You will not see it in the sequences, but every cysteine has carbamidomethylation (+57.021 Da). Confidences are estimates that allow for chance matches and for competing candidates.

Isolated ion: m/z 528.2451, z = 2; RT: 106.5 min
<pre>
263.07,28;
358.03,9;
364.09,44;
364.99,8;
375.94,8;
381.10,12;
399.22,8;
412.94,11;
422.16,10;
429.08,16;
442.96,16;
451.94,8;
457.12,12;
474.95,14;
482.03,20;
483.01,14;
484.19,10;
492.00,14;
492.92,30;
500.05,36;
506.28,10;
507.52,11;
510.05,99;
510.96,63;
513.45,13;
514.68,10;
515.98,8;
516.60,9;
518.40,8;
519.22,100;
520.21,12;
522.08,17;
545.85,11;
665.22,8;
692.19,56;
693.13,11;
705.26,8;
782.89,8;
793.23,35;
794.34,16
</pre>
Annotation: 263.07 y2; 364.09 y3; 665.22 y5; 506.28 b4; 692.19 b5; 793.23 b6; 519.22 p-18^2; 364.99 y3 M+1; 693.13 b5 M+1; 794.34 b6 M+1
Candidate peptides:
1) NYIDWTPF [0.90]
Elemental formula: C52H66N10O14
Calculated mass: 1054.4760 Da
Bond coverage: 4 of 7
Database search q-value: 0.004
Specificity: one end was not made by the enzyme
Residues whose order the peaks leave open: N1-I3, P7-F8

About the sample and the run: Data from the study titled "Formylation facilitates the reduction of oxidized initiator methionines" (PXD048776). Derived from Escherichia coli. Protein digestion was performed with trypsin. Tandem mass spectra were obtained by CID. Fragment masses are of low resolution, good to about 0.5 m/z.